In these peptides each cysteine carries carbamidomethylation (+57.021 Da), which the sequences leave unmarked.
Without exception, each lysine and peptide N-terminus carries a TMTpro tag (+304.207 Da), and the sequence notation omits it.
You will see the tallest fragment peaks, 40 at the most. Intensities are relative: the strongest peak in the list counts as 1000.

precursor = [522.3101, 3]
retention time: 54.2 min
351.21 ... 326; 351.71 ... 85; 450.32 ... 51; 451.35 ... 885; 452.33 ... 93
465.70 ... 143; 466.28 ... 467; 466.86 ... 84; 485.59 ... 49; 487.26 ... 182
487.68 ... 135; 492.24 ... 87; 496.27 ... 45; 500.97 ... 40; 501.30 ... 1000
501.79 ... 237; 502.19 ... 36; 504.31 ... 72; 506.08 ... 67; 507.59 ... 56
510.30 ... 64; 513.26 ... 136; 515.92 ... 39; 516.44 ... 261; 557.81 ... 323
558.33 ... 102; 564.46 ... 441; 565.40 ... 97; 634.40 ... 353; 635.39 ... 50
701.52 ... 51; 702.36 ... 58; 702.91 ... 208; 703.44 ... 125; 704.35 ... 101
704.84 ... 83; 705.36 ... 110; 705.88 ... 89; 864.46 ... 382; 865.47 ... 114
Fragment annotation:
351.21: y3²⁺
451.35: y1
452.33: y1 isotope
466.28: y5²⁺
492.24: b6-H2O²⁺
501.30: b6²⁺
516.44: precursor-H2O³⁺
557.81: b7²⁺
564.46: y2
565.40: y2 isotope
634.40: b3
635.39: b3 isotope
701.52: y3
864.46: b5
865.47: b5 isotope
Call: TLDTEHIK - 0.95
Modified residues: only the fixed ones; Elemental formula: C57[13C]14H119N13[15N]4O21; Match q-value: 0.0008; Peptide ends: one end was not made by the enzyme

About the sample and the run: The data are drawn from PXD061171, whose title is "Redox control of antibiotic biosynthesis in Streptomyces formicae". The sample comes from Streptomyces formicae. Recorded for this sample: material: whole-cell biomass; medium: SFM agar; time: 5 days growth. The enzyme used for digestion was trypsin. Mass spectrometer Orbitrap Eclipse, fragmentation CID. Fragments were measured at unit resolution, so match them within 0.5 m/z.